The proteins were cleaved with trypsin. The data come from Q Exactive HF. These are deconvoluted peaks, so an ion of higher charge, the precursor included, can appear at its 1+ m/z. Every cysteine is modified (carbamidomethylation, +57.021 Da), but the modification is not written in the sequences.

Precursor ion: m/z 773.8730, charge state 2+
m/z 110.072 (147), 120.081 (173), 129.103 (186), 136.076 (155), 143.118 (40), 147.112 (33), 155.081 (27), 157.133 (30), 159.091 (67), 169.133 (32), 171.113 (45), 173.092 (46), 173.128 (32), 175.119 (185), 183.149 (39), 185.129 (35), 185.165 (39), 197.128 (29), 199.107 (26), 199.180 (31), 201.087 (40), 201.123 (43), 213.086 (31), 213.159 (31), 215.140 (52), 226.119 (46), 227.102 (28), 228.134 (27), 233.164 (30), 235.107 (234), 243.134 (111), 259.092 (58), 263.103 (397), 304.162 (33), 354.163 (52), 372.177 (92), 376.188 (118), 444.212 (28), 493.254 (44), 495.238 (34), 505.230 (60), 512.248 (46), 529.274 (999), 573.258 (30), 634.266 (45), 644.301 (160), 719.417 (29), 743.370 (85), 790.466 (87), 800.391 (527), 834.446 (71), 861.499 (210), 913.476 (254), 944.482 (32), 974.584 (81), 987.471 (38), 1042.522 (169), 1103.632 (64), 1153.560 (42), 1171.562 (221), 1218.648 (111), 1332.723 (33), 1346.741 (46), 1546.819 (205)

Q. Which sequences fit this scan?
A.
1) DFIEELGVDPQER, probability 99%

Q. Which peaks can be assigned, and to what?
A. 120.081 F immonium, 143.118 internal-LG-CO, 171.113 internal-LG, 175.119 y1, 213.086 internal-DP, 215.140 internal-IE-CO, 226.119 internal-PQ, 235.107 a2, 243.134 internal-IE, 259.092 internal-EE, 263.103 b2, 304.162 y2, 372.177 internal-IEE, 376.188 b3, 505.230 b4, 512.248 y4-NH3, 529.274 y4, 644.301 y5, 743.370 y6, 800.391 y7, 913.476 y8, 1042.522 y9, 1153.560 y10-H2O, 1171.562 y10

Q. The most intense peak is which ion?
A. m/z 529.274, ion y4, the last 4 residues (PQER), charge 1+.